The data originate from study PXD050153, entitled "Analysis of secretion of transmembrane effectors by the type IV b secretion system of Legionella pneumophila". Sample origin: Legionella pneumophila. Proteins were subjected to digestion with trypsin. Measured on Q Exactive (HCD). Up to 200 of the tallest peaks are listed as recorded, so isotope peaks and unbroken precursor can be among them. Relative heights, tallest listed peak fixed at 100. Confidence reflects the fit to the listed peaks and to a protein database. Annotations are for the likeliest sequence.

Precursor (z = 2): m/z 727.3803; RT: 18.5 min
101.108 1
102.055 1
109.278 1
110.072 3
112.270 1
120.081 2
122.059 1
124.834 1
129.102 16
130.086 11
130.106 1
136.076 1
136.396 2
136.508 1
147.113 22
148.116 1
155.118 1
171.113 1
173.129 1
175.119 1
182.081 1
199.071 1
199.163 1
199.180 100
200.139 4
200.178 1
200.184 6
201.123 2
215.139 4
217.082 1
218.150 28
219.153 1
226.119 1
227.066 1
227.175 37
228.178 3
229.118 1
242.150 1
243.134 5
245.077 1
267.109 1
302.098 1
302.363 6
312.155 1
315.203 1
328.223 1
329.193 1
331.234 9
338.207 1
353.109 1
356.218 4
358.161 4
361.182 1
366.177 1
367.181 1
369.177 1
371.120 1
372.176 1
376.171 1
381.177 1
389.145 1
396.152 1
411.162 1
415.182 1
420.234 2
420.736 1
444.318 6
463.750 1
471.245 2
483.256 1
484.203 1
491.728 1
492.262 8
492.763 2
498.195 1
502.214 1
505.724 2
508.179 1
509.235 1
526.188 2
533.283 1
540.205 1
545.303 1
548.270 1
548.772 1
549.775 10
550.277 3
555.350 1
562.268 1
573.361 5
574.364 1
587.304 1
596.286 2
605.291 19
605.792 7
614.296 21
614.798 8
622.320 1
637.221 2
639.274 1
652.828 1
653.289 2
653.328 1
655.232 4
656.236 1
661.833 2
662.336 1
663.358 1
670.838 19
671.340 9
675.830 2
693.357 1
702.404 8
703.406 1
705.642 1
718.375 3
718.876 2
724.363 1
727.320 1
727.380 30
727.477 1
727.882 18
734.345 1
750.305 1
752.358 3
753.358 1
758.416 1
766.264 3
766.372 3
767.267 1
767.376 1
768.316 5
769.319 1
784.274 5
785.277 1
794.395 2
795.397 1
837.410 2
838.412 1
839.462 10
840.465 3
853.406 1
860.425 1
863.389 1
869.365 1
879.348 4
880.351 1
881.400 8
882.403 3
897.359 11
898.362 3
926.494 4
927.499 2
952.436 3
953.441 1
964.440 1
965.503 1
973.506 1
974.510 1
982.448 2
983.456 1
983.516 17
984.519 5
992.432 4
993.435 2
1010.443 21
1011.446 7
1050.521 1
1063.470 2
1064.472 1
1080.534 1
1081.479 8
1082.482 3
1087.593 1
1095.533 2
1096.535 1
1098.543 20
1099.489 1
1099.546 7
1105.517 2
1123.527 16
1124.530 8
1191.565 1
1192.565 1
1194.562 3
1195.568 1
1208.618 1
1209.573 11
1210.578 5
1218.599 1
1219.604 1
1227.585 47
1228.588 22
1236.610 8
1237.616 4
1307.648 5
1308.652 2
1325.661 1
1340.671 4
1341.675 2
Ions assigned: y1 +K at 147.113, y2 +A at 218.150, y3 +L at 331.234, y4 +L at 444.318, y5 +E at 573.361, y6 +E at 702.404, y7 +H at 839.462, y7++ at 420.234, y8 +S at 926.494, y8++ at 463.750, y9 +G at 983.516, y9++ at 492.262, y10 +D at 1098.543, y10++ at 549.775, y11 +E at 1227.585, y11++ at 614.296, y12 +I at 1340.671, y12++ at 670.838, b2 +II at 227.175, b3 +E at 356.218, b4 +D at 471.245, b7 +GSH at 752.358, b8 +E at 881.400, b9 +E at 1010.443, b9++ at 505.724, b10 +L at 1123.527, b10++ at 562.268, b11 +L at 1236.610, b12 +A at 1307.648, y1-H2O at 129.102, y1-NH3 at 130.086, y2-H2O at 200.139, y2-NH3 at 201.123, y5-H2O at 555.350, y9-H2O at 965.503, y9-H2O++ at 483.256, y10-H2O at 1080.534, y11-H2O at 1209.573, y11-H2O++ at 605.291, y12-H2O++ at 661.833, b3-H2O at 338.207, b7-H2O at 734.345, b8-H2O at 863.389, b9-H2O at 992.432, b10-H2O at 1105.517, b11-H2O at 1218.599, a2 at 199.180, a3 at 328.223, a7 at 724.363, a8 at 853.406, a9 at 982.448, a10 at 1095.533, a11 at 1208.618, parent-H2O++ at 718.375, parent++ at 727.380, internal IE-CO at 215.139, internal ED-CO at 217.082, internal ED-H2O at 227.066, internal IE at 243.134, internal ED at 245.077, internal HE at 267.109, internal EDG at 302.098, internal IED at 358.161, internal EEL at 372.176, internal HEE at 396.152, internal GSHE at 411.162, internal IEDG at 415.182, internal HEEL at 509.235, immonium K at 101.108, immonium E at 102.055, immonium H at 110.072, y1-H2O M+1 at 130.106, y1 M+1 at 148.116, a2 M+1 at 200.184, y2 M+1 at 219.153, b2 M+1 at 228.178, y7++ M+1 at 420.736, y9++ M+1 at 492.763, y10++ M+1 at 550.277, y5 M+1 at 574.364, y11-H2O++ M+1 at 605.792, y11++ M+1 at 614.798, y12-H2O++ M+1 at 662.336, y12++ M+1 at 671.340, y6 M+1 at 703.406, parent-H2O++ M+1 at 718.876, parent++ M+1 at 727.882, b7 M+1 at 753.358, y7 M+1 at 840.465, b8 M+1 at 882.403, y8 M+1 at 927.499, a9 M+1 at 983.456, y9 M+1 at 984.519, b9-H2O M+1 at 993.435, b9 M+1 at 1011.446, a10 M+1 at 1096.535, y10 M+1 at 1099.546, b10 M+1 at 1124.530, y11-H2O M+1 at 1210.578, b11-H2O M+1 at 1219.604, y11 M+1 at 1228.588, b11 M+1 at 1237.616, b12 M+1 at 1308.652, y12 M+1 at 1341.675
Sequence: IIEDGSHEELLAK (prob. 99%)
Modified residues: none
Monoisotopic mass: 1452.7460 Da
Error: +0.0 ppm
Bonds covered: 12 of 12
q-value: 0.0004
Order taken from the database: none